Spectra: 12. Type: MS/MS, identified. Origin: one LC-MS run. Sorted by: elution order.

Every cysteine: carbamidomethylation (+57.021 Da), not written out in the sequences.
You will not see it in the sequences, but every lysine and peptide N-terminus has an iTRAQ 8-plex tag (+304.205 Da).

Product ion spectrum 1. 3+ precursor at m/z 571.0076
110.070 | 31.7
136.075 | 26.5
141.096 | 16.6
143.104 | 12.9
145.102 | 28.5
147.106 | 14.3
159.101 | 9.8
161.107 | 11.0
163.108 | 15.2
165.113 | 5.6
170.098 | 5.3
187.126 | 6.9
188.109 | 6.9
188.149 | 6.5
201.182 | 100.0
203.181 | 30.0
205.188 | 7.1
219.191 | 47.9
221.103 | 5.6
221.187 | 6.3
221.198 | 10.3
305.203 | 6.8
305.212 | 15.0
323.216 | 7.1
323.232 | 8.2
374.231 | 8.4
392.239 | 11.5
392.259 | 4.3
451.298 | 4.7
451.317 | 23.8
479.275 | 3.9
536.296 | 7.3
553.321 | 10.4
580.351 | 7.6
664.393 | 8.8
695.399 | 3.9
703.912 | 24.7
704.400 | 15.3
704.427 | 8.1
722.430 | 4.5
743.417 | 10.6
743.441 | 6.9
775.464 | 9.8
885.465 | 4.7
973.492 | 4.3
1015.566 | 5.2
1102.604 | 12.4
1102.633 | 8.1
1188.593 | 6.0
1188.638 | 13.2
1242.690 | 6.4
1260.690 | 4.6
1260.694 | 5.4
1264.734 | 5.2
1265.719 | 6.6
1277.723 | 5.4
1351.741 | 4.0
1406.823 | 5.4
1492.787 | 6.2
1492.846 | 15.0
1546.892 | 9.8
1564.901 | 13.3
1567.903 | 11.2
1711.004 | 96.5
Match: SSGKYEK 0.90
Precursor error: -4.1 ppm
Backbone bonds with an ion: 6 of 6
Precursor neutral mass: 1710.001 Da
Fragment assignments:
Y immonium 136.075
cleaved tag 305.212
b1 392.239
y1 451.317
b2 479.275
b3 536.296
y2 580.351
y3 743.417
b6-H2O 1242.690
b6 1260.694
p 1711.004

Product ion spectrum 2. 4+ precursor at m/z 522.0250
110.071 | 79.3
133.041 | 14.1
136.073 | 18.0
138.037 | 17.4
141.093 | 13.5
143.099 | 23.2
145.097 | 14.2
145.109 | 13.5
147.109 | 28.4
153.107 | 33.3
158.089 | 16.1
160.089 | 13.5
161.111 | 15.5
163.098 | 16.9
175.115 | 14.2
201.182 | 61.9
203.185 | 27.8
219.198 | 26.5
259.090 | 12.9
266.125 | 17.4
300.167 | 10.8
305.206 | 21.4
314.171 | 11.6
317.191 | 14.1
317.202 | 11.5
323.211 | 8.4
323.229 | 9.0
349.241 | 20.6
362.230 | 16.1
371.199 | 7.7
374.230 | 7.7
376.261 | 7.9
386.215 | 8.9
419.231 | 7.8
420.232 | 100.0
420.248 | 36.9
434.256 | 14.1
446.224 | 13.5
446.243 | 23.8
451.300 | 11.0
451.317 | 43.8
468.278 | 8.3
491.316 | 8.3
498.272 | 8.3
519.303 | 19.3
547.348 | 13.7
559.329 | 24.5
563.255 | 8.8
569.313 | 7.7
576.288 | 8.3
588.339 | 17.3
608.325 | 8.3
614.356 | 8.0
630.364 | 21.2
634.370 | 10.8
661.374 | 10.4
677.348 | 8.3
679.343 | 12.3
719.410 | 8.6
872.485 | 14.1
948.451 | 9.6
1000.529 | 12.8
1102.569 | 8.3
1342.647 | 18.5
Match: DVCTPAHQELALEAAR 0.99
Precursor error: +3.9 ppm
Backbone bonds with an ion: 11 of 15
Precursor neutral mass: 2084.071 Da
Fragment assignments:
H immonium 110.071
y1-NH3 158.089
y3-NH3 300.167
ELA internal 314.171
y3 317.191
b1 420.232
y4 446.243
a2 491.316
b2 519.303
y5 559.329
y10++ 569.313
y6 630.364
b3 679.343
y8 872.485
y9 1000.529
b9 1342.647

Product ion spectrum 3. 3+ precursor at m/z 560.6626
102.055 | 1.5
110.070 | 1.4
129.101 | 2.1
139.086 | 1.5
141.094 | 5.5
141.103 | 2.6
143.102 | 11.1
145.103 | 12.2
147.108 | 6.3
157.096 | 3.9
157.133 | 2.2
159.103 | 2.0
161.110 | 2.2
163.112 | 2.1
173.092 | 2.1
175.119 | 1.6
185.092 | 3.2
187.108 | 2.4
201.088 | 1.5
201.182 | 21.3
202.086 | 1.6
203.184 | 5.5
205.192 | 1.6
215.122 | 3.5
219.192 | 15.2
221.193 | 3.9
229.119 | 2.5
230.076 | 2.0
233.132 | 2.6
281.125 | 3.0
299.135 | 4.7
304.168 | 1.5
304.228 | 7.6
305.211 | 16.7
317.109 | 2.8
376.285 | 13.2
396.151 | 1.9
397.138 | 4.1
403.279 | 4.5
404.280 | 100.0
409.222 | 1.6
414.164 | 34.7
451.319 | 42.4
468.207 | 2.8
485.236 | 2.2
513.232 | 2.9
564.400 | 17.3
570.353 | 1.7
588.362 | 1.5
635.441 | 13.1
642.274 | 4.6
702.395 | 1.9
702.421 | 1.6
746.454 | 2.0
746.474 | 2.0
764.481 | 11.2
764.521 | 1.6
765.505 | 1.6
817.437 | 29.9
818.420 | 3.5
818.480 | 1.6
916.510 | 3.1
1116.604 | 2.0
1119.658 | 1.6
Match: VPSNDVEALK 0.99
Precursor error: -3.3 ppm
Backbone bonds with an ion: 8 of 9
Precursor neutral mass: 1678.966 Da
Fragment assignments:
E immonium 102.055
PS-CO internal 157.096
EA-CO internal 173.092
PS internal 185.092
EA internal 201.088
VE internal 229.119
ND internal 230.076
PSN-H2O internal 281.125
PSN internal 299.135
cleaved tag 305.211
SND internal 317.109
a1 376.285
b1 404.280
PSND internal 414.164
y1 451.319
PSNDV internal 513.232
y2 564.400
b3-H2O 570.353
b3 588.362
y3 635.441
PSNDVE internal 642.274
b4 702.421
y4-H2O 746.474
y4 764.481
b5 817.437
b6 916.510
b8 1116.604

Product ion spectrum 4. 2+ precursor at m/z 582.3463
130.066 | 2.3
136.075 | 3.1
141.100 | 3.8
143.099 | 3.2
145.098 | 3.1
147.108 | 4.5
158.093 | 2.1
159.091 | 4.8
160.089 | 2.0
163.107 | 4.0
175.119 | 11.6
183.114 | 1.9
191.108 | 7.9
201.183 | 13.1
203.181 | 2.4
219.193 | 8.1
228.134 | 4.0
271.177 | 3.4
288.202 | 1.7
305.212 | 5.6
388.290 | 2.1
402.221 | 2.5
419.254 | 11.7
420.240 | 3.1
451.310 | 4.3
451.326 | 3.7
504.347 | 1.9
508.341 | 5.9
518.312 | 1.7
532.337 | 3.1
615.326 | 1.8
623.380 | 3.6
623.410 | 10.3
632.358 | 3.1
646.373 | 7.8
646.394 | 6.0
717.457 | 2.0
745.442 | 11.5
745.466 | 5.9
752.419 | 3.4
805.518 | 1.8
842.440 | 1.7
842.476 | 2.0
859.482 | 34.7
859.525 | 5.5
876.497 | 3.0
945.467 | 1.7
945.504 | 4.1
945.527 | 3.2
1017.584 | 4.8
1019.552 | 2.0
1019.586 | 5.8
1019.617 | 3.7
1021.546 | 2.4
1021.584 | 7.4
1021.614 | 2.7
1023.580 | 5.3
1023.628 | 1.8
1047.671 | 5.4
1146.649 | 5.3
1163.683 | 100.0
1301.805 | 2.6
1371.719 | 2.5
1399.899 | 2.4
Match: NLNVMLR 0.99
Precursor error: -1.6 ppm
Backbone bonds with an ion: 6 of 6
Precursor neutral mass: 1162.678 Da
Fragment assignments:
y1-NH3 158.093
y1 175.119
y2-NH3 271.177
y2 288.202
cleaved tag 305.212
y3-NH3 402.221
b1 419.254
a2 504.347
y4 518.312
b2 532.337
y5-NH3 615.326
y5 632.358
b3 646.373
a4 717.457
b4 745.442
b5 876.497
p 1163.683

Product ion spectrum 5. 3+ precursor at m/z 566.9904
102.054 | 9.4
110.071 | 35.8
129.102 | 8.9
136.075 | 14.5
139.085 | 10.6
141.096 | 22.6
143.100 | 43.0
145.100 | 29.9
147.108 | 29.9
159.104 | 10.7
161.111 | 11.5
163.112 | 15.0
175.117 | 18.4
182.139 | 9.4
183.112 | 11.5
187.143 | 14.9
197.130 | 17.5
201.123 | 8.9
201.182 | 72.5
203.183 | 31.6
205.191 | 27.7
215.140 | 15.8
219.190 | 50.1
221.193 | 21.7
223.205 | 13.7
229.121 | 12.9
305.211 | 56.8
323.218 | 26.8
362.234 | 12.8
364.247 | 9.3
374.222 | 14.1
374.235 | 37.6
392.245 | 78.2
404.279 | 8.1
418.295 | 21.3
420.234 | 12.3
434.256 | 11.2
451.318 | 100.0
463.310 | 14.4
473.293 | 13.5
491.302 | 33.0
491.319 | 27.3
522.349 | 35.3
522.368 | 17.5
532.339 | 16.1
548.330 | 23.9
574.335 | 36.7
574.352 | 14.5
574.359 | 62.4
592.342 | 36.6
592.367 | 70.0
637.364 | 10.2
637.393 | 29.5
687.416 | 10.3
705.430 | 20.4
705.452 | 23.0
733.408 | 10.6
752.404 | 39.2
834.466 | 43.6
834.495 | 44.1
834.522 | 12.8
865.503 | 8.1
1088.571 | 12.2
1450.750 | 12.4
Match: SVTLELDDAK 0.90
Precursor error: -9.8 ppm
Backbone bonds with an ion: 9 of 9
Precursor neutral mass: 1697.949 Da
Fragment assignments:
a1 364.247
b1 392.245
y1 451.318
a2 463.310
b2 491.319
y2 522.349
b3-H2O 574.352
b3 592.367
y3 637.393
b4 705.452
y4 752.404
b5 834.495
y5 865.503

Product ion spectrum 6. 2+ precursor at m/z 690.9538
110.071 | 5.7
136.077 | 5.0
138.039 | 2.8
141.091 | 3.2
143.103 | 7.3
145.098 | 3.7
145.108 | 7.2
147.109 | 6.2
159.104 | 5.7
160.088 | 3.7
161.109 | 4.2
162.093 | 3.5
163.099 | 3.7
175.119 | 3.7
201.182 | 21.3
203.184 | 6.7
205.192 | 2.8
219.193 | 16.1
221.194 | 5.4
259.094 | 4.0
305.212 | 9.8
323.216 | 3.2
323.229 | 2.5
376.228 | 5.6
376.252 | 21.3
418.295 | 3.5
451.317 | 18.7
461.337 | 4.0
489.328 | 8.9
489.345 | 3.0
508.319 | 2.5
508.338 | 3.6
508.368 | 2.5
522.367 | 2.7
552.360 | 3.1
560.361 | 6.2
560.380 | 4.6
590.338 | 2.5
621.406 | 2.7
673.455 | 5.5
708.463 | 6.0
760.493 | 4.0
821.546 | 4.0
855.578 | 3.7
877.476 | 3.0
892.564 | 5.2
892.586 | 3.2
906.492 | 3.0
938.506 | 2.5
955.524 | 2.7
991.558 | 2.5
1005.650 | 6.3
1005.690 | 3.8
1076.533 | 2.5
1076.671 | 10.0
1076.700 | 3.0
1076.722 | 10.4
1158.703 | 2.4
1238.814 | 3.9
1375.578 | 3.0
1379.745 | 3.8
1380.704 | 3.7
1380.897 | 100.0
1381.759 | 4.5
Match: AIALSLGK 0.90; else ALALSLGK 0.10
The I/L forms fit the peaks equally well.
Precursor error: -2.3 ppm
Backbone bonds with an ion: 7 of 7
Precursor neutral mass: 1379.893 Da
Fragment assignments for the leading candidate:
cleaved tag 305.212
b1 376.252
y1 451.317
a2 461.337
b2 489.328
y2 508.338
b3 560.380
b4 673.455
y4 708.463
b5 760.493
y5 821.546
b6-H2O 855.578
y6 892.586
y7 1005.650

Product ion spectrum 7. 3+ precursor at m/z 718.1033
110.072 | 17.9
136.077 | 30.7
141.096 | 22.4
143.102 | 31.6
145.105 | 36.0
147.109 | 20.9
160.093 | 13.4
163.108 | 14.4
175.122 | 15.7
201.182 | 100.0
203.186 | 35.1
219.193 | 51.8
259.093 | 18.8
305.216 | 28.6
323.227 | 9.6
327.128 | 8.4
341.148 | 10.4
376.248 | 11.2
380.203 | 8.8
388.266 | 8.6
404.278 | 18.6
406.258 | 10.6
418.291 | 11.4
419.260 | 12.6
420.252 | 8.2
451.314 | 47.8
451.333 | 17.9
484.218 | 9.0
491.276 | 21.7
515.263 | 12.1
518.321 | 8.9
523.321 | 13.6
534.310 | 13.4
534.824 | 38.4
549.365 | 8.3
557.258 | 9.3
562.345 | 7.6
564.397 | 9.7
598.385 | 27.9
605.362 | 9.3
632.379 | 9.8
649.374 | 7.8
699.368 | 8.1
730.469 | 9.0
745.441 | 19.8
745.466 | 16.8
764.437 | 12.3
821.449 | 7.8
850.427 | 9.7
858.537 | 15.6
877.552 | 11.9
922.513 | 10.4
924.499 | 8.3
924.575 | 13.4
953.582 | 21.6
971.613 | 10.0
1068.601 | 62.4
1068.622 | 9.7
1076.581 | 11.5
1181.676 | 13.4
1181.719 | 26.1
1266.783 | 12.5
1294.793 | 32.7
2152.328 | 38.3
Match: TKDDILLFFK 0.90
Precursor error: -8.9 ppm
Backbone bonds with an ion: 8 of 9
Precursor neutral mass: 2151.288 Da
Fragment assignments:
b1 406.258
y1 451.314
y2 598.385
y8-NH3++ 649.374
y3 745.466
y4 858.537
b3 953.582
y5 971.613
b4 1068.622
b5 1181.719
a6 1266.783
b6 1294.793

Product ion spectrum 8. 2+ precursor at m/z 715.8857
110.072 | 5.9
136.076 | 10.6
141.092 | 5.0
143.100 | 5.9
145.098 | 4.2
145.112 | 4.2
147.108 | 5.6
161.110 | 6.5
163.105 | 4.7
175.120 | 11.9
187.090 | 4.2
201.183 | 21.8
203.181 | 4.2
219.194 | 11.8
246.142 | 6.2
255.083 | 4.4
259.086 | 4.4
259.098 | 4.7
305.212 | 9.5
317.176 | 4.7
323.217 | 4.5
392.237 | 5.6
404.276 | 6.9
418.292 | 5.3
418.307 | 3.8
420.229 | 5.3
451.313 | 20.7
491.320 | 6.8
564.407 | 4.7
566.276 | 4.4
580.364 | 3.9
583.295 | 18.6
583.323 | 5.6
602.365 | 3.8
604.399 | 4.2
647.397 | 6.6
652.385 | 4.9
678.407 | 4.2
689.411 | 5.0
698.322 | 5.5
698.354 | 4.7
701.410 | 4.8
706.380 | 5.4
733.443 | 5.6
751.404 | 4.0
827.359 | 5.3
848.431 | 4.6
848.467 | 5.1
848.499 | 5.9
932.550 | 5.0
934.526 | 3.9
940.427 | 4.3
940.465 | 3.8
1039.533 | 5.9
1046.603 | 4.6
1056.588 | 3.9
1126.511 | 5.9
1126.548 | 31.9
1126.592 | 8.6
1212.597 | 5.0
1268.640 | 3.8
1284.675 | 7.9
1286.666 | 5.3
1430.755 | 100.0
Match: SVLEDFFNR 0.99
Precursor error: +4.2 ppm
Backbone bonds with an ion: 6 of 8
Precursor neutral mass: 1429.757 Da
Fragment assignments:
y1 175.120
cleaved tag 305.212
b1 392.237
b2 491.320
y4-NH3 566.276
y4 583.295
b3 604.399
y5 698.322
b4 733.443
y6 827.359
b5 848.467
y7 940.465
y8 1039.533
p 1430.755

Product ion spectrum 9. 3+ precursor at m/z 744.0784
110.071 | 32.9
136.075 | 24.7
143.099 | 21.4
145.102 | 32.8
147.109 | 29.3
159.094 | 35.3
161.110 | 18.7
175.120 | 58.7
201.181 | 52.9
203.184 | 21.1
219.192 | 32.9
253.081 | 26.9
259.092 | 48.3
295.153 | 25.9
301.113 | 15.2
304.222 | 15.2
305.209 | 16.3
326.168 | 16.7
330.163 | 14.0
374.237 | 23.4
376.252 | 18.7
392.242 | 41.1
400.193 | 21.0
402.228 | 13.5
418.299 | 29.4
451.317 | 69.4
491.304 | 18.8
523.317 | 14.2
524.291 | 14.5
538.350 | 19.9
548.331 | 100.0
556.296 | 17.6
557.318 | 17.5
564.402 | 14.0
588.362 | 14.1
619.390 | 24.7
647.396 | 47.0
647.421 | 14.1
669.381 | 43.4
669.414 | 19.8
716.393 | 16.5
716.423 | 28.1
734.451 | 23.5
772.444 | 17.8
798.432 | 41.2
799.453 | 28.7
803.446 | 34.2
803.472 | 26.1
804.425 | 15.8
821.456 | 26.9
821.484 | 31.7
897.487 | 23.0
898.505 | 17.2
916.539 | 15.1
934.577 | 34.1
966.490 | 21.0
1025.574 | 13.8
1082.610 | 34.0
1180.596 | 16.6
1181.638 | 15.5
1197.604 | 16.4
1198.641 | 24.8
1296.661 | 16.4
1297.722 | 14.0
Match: SVGVSSLVDGQVELMLHR 0.99
Precursor error: +1.8 ppm
Backbone bonds with an ion: 13 of 17
Precursor neutral mass: 2229.213 Da
Fragment assignments:
H immonium 110.071
y1 175.120
y2-NH3 295.153
DGQ internal 301.113
cleaved tag 305.209
b1 392.242
b2 491.304
b3 548.331
y4 556.296
b4 647.396
y5 669.381
b5-H2O 716.423
y6 798.432
b6-H2O 803.446
b6 821.456
y7 897.487
b7-H2O 916.539
y8 1025.574
y10-NH3 1180.596
y10 1197.604
y11 1296.661

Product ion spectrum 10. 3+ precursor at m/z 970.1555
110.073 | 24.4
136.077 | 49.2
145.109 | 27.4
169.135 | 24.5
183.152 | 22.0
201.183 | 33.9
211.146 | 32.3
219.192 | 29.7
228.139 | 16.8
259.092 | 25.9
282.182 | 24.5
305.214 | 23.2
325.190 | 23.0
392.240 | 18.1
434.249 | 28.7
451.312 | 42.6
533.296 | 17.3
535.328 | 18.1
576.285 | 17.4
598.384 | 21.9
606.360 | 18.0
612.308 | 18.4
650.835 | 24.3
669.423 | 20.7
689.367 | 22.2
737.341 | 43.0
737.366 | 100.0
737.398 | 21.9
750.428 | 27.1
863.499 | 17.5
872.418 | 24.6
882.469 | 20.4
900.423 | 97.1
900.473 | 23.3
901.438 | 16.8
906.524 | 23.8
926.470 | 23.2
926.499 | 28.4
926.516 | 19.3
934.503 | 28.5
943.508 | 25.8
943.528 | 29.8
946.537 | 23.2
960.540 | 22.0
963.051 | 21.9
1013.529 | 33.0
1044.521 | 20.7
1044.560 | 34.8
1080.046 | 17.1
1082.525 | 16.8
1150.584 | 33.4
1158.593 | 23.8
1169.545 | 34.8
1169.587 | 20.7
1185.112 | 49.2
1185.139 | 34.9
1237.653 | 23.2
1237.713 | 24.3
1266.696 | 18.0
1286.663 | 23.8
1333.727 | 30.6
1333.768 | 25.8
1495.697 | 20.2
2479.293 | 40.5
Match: MVAAGAEHSAAITEDGVLYGWGWGR 0.90
Precursor error: +5.7 ppm
Backbone bonds with an ion: 7 of 24
Precursor neutral mass: 2907.445 Da
Fragment assignments:
H immonium 110.073
Y immonium 136.077
cleaved tag 305.214
b2 535.328
b3 606.360
b11++ 650.835
b7 934.503
y10 1150.584
b9 1158.593
y13 1495.697

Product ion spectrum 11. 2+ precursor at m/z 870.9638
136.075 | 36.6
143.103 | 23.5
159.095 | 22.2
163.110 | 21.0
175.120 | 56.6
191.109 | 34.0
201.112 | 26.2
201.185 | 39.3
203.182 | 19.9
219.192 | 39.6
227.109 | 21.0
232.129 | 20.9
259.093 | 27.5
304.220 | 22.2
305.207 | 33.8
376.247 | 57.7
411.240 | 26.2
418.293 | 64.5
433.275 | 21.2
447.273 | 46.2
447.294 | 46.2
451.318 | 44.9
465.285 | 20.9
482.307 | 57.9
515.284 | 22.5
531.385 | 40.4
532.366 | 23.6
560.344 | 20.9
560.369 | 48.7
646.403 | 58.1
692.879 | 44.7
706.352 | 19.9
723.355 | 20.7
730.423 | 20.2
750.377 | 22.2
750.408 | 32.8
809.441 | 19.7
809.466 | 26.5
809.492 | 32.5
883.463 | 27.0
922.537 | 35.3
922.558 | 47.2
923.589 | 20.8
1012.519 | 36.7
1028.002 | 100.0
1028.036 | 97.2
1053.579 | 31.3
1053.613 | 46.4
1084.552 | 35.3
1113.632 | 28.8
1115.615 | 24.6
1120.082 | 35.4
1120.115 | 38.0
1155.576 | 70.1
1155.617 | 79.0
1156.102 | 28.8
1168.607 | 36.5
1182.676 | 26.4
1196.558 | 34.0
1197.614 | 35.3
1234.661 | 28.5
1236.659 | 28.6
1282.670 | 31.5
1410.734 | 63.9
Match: LIDYLMDNQVNV 0.99
Precursor error: +3.4 ppm
Backbone bonds with an ion: 10 of 11
Precursor neutral mass: 1739.913 Da
Fragment assignments:
Y immonium 136.075
y2 232.129
b1 418.293
b2 531.385
b3 646.403
b4 809.466
b5 922.558
b6 1053.579
b7 1168.607
b8 1282.670
b9 1410.734

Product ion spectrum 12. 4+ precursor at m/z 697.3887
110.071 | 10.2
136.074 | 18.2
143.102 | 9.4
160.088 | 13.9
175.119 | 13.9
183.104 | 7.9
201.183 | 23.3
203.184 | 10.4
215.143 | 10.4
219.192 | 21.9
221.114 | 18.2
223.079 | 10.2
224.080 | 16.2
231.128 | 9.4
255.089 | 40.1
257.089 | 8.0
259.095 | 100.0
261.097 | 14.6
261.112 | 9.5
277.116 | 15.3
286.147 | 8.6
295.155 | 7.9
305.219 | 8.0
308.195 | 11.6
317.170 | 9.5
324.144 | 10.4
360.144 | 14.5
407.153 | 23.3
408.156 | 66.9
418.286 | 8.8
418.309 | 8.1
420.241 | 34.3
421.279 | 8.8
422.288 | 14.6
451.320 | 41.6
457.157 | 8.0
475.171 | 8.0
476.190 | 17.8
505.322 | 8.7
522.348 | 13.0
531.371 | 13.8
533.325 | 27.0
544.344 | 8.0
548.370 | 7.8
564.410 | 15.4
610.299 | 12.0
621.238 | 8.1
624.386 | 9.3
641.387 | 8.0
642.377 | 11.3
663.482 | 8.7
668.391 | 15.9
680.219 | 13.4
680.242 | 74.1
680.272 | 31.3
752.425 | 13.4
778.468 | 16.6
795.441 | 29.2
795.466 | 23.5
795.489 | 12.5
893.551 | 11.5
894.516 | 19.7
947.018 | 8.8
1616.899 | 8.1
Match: DIYVVFELMESDLHQVIK 0.99
Precursor error: +2.6 ppm
Backbone bonds with an ion: 9 of 17
Precursor neutral mass: 2785.526 Da
Fragment assignments:
H immonium 110.071
Y immonium 136.074
b1 420.241
y1 451.320
a2 505.322
b2 533.325
y2 564.410
y3 663.482
a3 668.391
y10++ 752.425
b4 795.466
b5 894.516
y13++ 947.018
y11 1616.899

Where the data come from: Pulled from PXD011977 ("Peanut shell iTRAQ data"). Sample: Arachis hypogaea. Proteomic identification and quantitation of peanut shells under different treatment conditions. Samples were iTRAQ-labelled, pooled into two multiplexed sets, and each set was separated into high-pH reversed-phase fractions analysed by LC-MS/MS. Sample details: run type: fraction series; material: shell; extract: high-pH reversed-phase peptide fraction; itraq channels: mixed treatment conditions. Proteins were cut into peptides with trypsin. Instrument | TripleTOF 5600.